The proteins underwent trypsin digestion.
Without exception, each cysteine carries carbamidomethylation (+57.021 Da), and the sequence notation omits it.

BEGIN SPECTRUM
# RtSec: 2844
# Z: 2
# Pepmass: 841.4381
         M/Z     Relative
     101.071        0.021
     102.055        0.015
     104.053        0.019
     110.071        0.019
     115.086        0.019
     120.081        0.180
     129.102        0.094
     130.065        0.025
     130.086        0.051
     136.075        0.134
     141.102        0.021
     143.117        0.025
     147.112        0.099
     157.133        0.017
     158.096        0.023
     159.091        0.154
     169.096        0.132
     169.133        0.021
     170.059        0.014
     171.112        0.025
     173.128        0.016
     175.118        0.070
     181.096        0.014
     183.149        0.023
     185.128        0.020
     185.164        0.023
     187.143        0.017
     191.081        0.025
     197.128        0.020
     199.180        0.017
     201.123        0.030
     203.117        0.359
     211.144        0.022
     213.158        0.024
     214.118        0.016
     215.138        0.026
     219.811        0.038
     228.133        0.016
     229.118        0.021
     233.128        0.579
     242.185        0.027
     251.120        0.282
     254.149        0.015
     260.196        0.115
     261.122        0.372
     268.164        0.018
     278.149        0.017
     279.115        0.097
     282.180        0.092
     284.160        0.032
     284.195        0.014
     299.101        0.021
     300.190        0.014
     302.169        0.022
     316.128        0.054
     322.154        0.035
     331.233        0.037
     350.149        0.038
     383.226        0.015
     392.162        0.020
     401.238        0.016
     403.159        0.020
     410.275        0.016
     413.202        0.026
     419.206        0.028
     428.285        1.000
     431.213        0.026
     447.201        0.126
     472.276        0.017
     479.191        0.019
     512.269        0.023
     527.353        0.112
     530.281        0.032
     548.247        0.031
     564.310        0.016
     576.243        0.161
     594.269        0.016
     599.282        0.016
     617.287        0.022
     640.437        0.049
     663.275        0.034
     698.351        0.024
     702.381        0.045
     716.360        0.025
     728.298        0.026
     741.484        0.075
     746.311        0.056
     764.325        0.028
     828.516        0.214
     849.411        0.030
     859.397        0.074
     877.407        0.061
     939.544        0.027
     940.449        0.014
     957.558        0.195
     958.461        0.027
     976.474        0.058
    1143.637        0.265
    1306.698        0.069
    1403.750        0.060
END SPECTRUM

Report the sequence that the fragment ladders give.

With m/z 841.4381 and charge 2+, the precursor has a neutral mass of 1680.862 Da.

y ladder from the C-terminus, baseline water + proton = 19.018:
y1 147.112: +128.094 = K
y2 260.196: +113.084 = L/I
y3 331.233: +71.037 = A
y4 428.285: +97.052 = P
y5 527.353: +99.068 = V
y6 640.437: +113.084 = L/I
y7 741.484: +101.047 = T
y8 828.516: +87.032 = S
y9 957.558: +129.042 = E
y10 1143.637: +186.079 = W
y11 1306.698: +163.061 = Y
y12 1403.750: +97.052 = P
MH+ minus the last y ion: 278.12 = a gap (could be F + M, in either order)

Reading, N- to C-terminus: [278.12]PYWESTLVPALK (unresolved stretches are given as masses). Leu and Ile weigh the same, so both are written L.

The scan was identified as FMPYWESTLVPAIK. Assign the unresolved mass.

FM accounts for the 278.12 gap (calc. 278.109).
Total: 1680.859 Da calculated, 1680.862 Da from the precursor.

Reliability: 99%
Peaks accounted for:
* 428.285 = y4
* 233.128 = internal PY-28
* 261.122 = internal PY
* 251.120 = a2
* 1143.637 = y10
* 828.516 = y8
* 957.558 = y9
* 120.081 = immonium F
* 576.243 = internal PYWE
* 159.091 = immonium W
* 136.075 = immonium Y
* 169.096 = internal PA
* 447.201 = internal PYW
* 260.196 = y2
* 527.353 = y5
* 147.112 = y1
* 279.115 = b2
* 129.102 = y1-18
* 282.180 = internal PAI
* 741.484 = y7
* 1306.698 = y11
* 1403.750 = y12
* 316.128 = internal WE
* 130.086 = y1-17
* 640.437 = y6
* 702.381 = y12^2+
* 350.149 = internal YW
* 331.233 = y3
* 322.154 = internal YW-28
* 663.275 = internal PYWES
* 284.160 = internal STL-18
* 764.325 = internal PYWEST
* 939.544 = y9-18
* 242.185 = y2-18
* 215.138 = internal TL
* 431.213 = internal ESTL
* 213.158 = internal LV
* 185.164 = internal LV-28
* 302.169 = internal STL
* 141.102 = internal PA-28
* 169.133 = internal VP-28
* 185.128 = internal AI
* 403.159 = internal WES
* 197.128 = internal VP
* 392.162 = internal MPY
* 104.053 = immonium M
* 479.191 = internal YWE
* 268.164 = internal VPA
* 157.133 = internal AI-28
* 187.143 = internal TL-28
* 410.275 = y4-18
* 401.238 = internal STLV
* 102.055 = immonium E